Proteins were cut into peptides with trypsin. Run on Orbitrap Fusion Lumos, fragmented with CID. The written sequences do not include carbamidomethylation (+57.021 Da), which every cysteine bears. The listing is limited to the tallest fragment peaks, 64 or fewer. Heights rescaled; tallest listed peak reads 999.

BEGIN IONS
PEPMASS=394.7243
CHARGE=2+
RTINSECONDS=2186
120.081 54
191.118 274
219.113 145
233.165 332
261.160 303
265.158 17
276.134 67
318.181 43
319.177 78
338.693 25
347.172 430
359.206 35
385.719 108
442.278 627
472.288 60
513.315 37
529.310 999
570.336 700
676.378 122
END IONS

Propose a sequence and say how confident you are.
1) AFGAPIGR (secure, 99%)

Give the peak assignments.
m/z 442.278: y4
m/z 513.315: y5
m/z 570.336: y6
m/z 359.206: y7++
m/z 219.113: b2
m/z 276.134: b3
m/z 347.172: b4
m/z 191.118: a2
m/z 319.177: a4
m/z 385.719: precursor-H2O++
m/z 120.081: F immonium

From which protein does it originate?
Bacterial microcompartment shell protein PduB (pduB, P37449, Salmonella typhimurium), residues 178 to 185 (shared; other genes: 5).

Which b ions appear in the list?
b2, b3 and b4.

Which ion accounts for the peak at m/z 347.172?
m/z 347.172 = b4; the first 4 residues (AFGA), charge 1+.